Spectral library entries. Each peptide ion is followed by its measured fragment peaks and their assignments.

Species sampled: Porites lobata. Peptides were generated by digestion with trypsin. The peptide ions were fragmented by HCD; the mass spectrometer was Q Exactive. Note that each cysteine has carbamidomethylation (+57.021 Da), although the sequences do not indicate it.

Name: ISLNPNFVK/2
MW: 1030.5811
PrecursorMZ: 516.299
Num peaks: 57
72.081 5 imm V
84.045 1
84.081 2 imm K-17
86.097 100 imm L/I
87.056 2 imm N
97.394 2
99.081 2
102.056 1
120.081 3 imm F
129.102 2 y1-18
130.086 3 y1-17
136.076 3
143.118 2
147.113 6 y1
155.118 1
159.076 1
159.091 3
169.134 2
173.128 20 a2
175.119 2
183.113 5 b2-18
185.165 2
197.128 2
199.180 3
200.139 2 LN-28 internal
201.123 17 b2
207.138 2
210.025 1
211.108 1
212.103 4 NP internal
214.119 2
219.134 1
227.175 4
228.134 5 LN internal
246.181 1 y2
251.068 2
272.160 1
290.171 1
296.197 5 b3-18
298.212 1
302.151 1
315.166 2 SLN internal
359.171 5 PNF internal
373.205 1
393.250 3 y3
430.246 1
457.198 45
458.239 2 PNFV internal
459.275 2
473.214 1 NPNF internal
507.292 1 y4
604.345 20 y5
660.393 1
701.364 1 y6-17
718.387 8 y6
831.471 8 y7
918.503 9 y8
Confidence: 99%